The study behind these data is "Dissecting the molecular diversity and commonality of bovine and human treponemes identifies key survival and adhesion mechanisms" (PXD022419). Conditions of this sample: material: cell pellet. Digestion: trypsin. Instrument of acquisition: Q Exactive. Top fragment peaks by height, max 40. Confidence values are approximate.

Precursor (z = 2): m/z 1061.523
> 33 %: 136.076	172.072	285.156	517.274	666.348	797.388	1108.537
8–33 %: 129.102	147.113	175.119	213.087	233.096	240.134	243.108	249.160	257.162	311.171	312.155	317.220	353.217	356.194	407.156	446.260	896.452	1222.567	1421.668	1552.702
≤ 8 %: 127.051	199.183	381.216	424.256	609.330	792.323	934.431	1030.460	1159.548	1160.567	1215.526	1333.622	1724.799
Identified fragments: y1-H2O at 129.102, imm. Y at 136.076, y1 at 147.113, b2 at 172.072, internal PD at 213.087, internal TM at 233.096, internal QN at 243.108, a3 at 257.162, b3 at 285.156, internal PDV at 312.155, y3 at 317.220, b4-NH3 at 381.216, internal GYEG at 407.156, y4 at 446.260, y5 at 609.330, y6 at 666.348, y7 at 797.388, y8 at 896.452, y10 at 1108.537, y11 at 1222.567, y12-NH3 at 1333.622, y13 at 1421.668, y14 at 1552.702, y16 at 1724.799
Sequences that fit:
* GNLLATMAQNPDVMGYEGIK (firm, 99%)
Modifications: none
Elemental formula: C91H148N24O30S2
Share of listed intensity explained: 75%
Residues the ladder does not order: G1-N2, A5-T6, A8-Q9, P11-D12, G18-I19